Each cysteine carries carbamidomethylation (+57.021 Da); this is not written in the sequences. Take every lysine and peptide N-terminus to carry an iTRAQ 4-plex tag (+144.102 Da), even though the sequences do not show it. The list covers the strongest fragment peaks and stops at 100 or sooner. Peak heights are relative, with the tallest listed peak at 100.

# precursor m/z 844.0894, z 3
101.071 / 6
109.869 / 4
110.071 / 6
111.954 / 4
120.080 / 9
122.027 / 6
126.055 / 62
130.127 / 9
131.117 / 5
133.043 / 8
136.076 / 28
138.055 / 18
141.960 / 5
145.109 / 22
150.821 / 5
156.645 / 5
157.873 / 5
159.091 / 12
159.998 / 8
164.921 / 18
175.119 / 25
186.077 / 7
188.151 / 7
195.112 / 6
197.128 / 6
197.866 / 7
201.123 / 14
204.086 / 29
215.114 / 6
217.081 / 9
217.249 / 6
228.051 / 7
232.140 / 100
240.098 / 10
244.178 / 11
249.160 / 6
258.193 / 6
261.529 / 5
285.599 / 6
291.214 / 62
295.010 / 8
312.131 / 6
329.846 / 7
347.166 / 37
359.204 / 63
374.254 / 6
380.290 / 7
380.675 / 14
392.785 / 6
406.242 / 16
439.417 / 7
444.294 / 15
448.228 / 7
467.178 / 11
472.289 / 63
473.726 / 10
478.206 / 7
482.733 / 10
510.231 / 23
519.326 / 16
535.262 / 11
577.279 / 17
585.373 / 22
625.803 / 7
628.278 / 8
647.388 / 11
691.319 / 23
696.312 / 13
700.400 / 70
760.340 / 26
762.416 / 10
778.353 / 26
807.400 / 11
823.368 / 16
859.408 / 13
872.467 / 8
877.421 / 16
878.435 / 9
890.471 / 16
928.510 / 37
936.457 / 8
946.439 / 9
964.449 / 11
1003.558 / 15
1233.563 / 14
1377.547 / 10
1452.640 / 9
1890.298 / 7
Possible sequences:
1. ATMENSVSEASLYLQDQLDK - confident
Modified residues: only the fixed ones; Molecular formula: C102[13C]6H176N26[15N]2O39S; Calculated mass: 2529.2512 Da; Precursor error: -1.9 ppm; Bond coverage: 13 of 19; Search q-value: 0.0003; Protein match: Glutamine rich 2 (Qrich2, A0A140LIY9); Species: Mus musculus; Precursor neutral mass: 2529.246 Da; Residues the ladder does not order: A1-M3, E9-Y13
Peak labels:
| m/z | ion |
|---|---|
| 101.07 | imm(Q) |
| 136.08 | imm(Y) |
| 145.11 | cleaved tag |
| 188.15 | a1 |
| 195.11 | y2-NH3^2+ |
| 291.21 | y1 |
| 406.24 | y2 |
| 448.23 | b3 |
| 519.33 | y3 |
| 577.28 | b4 |
| 647.39 | y4 |
| 691.32 | b5 |
| 760.34 | b6-H2O |
| 762.42 | y5 |
| 778.35 | b6 |
| 859.41 | b7-H2O |
| 872.47 | y6-H2O |
| 877.42 | b7 |
| 890.47 | y6 |
| 936.46 | a8 |
| 946.44 | b8-H2O |
| 964.45 | b8 |
| 1003.56 | y7 |
| 1233.56 | b11-H2O |

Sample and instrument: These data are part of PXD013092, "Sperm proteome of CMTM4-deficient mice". The sample was sourced from Mus musculus. Sample conditions: material: sperm; itraq mix: Cmtm4 knockout and wild type. The peptides come from proteins digested with trypsin. For these measurements the instrument was Q Exactive.